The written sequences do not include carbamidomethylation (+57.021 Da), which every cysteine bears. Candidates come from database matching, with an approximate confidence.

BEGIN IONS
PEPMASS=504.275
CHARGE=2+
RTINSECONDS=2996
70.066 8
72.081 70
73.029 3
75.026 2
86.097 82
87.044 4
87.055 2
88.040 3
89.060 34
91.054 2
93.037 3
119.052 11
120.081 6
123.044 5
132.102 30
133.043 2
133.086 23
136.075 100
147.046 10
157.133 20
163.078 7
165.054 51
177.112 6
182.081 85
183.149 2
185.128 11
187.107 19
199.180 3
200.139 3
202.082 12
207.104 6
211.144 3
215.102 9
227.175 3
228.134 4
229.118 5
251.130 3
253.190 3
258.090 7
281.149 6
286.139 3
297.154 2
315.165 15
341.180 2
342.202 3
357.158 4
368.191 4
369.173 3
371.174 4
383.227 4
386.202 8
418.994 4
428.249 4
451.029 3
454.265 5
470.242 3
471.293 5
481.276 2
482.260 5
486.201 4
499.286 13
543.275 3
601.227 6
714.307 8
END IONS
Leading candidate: ALSNLIDVY (99%)
Modifications: none; Chemical formula: C46H74N10O15; Monoisotopic mass: 1006.5335 Da; Backbone bonds with an ion: 5 of 8; Precursor neutral mass: 1006.535 Da; Peptide ends: one end was not made by the enzyme; Order not shown by the fragments: A1-L2, S3-N4, I6-D7
What each peak is: y1 182.081, y2 281.149, b2 185.128, b4 386.202, b5 499.286, b4-18 368.191, b4-17 369.173, b5-18 481.276, b5-17 482.260, a2 157.133, a5 471.293, int(DV-28) 187.107, int(LI-28) 199.180, int(NL-28) 200.139, int(SN) 202.082, int(DV) 215.102, int(LI) 227.175, int(NL) 228.134, int(ID) 229.118, int(LSN-18) 297.154, int(LSN) 315.165, int(LID) 342.202, int(LSNL) 428.249, immonium V 72.081, immonium L/I 86.097, immonium N 87.055, immonium D 88.040, immonium Y 136.075

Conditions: Recorded for this sample: material: lung. The digesting enzyme was trypsin. For these spectra the fragmentation method was HCD.